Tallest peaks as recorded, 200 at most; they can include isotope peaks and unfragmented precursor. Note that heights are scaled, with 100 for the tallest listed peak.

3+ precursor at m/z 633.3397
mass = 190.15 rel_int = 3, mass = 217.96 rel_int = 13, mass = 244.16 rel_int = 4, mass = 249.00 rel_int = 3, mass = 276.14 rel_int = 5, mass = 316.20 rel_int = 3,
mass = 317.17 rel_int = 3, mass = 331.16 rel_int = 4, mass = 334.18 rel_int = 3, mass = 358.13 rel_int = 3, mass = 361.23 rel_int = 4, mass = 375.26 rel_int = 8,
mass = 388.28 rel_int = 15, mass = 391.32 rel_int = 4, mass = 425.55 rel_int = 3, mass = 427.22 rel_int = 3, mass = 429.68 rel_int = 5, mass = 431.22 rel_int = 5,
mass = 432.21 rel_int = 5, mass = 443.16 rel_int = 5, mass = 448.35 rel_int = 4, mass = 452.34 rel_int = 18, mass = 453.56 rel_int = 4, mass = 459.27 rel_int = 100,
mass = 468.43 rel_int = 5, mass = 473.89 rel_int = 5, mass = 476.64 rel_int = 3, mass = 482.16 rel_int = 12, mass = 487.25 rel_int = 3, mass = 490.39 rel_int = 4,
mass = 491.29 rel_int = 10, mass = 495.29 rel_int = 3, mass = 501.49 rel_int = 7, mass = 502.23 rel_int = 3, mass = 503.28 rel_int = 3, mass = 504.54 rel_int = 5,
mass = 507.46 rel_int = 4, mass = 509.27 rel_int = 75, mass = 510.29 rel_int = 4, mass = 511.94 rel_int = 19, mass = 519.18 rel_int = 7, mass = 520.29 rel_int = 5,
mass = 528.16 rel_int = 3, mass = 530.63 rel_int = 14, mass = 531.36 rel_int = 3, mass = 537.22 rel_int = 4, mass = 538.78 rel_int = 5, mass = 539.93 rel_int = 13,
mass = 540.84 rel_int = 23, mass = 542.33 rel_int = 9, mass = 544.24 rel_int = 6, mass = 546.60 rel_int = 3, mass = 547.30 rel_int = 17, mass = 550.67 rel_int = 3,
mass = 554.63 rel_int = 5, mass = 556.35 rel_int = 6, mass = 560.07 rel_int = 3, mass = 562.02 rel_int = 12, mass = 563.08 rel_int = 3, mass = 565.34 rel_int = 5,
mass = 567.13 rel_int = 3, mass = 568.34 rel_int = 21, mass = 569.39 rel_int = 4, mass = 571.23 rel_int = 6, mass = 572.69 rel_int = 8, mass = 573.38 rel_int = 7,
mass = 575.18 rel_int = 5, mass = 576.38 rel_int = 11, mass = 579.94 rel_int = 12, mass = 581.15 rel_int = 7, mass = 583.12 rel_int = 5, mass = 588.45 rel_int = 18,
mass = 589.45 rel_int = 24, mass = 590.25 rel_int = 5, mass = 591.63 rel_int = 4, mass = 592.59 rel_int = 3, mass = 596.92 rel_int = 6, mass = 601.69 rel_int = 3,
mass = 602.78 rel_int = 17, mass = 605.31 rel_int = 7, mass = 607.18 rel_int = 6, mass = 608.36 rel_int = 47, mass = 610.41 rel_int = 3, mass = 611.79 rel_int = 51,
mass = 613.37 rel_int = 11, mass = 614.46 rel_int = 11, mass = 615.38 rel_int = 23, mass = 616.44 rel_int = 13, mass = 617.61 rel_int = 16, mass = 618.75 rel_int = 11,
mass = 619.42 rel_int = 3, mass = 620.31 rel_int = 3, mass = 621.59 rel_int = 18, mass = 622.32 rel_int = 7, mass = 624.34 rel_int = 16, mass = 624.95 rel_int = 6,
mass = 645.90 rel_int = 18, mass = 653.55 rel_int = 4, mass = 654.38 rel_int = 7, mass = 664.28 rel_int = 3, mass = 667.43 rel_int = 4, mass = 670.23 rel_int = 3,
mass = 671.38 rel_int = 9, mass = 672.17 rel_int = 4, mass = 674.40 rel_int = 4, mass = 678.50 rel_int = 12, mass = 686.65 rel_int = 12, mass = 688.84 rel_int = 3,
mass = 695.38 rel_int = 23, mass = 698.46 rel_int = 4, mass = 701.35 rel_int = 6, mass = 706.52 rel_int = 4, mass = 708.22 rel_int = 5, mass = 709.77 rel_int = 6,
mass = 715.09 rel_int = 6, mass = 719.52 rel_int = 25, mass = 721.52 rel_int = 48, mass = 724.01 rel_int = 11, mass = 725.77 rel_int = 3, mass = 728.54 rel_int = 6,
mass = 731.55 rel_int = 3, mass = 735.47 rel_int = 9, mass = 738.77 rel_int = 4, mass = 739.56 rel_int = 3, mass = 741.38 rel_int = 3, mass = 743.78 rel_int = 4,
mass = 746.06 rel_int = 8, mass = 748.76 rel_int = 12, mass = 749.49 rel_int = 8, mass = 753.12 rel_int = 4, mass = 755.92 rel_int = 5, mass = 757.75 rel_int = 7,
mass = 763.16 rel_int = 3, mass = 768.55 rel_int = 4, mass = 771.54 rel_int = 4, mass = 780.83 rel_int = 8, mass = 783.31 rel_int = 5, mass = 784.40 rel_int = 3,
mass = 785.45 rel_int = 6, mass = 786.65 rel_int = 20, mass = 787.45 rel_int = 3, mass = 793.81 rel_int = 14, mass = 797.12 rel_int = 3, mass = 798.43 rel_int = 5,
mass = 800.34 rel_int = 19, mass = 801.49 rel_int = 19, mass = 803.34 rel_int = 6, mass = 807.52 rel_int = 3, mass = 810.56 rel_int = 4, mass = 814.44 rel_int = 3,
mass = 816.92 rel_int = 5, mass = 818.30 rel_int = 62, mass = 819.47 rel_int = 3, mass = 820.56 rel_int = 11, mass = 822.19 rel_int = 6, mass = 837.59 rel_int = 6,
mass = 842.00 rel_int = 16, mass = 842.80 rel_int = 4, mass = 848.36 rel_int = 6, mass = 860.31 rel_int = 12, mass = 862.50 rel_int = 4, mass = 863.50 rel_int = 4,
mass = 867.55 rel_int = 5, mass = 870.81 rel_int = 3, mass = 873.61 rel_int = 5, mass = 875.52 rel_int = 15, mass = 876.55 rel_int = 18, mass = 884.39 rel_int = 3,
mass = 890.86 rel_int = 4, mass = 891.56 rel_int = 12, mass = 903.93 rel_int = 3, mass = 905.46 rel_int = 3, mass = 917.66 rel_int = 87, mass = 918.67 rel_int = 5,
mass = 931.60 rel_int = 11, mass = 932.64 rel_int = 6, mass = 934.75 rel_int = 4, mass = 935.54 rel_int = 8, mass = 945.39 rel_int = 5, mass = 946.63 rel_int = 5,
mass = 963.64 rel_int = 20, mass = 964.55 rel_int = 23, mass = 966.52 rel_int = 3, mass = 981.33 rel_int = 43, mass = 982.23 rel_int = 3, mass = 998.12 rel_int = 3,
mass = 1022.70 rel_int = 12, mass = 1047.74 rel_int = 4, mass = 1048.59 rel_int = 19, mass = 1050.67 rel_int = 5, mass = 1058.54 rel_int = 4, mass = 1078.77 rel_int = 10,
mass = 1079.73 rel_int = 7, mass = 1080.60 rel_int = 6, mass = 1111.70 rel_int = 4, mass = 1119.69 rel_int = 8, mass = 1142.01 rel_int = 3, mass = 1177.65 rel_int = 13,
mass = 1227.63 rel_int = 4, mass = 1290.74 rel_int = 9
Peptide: [+57.0215]-GTLNVEFYPVLVGSAFK
Reliability: 45%
Measured neutral mass: 1896.997 Da
Fragment matches:
443.16 b4
452.34 y4
459.27 y9²⁺
491.29 b8²⁺ or y5-H2O
509.27 y5
510.29 y5 isotope
539.93 b9²⁺
540.84 y10²⁺
542.33 b5
589.45 b10²⁺
608.36 y6
614.46 y11²⁺
645.90 b11²⁺
671.38 b6
695.38 b12²⁺
721.52 y7
724.01 b13²⁺
800.34 b7-H2O
818.30 b7
819.47 b7 isotope
820.56 y8
842.00 y15²⁺
876.55 b16²⁺
917.66 y9
918.67 y9 isotope
981.33 b8
982.23 b8 isotope
1177.65 b10
1227.63 y11
1290.74 b11

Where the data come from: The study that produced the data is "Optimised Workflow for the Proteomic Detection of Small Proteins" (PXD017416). Source organism: Bacillus subtilis subsp. subtilis str. 168. Sample conditions: strain: 168 trp+; material: cells; extract: Lys-C digest; method: LTQ Orbitrap Elite, CID. Peptide fragmentation: CID. Expect fragment mass errors of up to 0.5 m/z.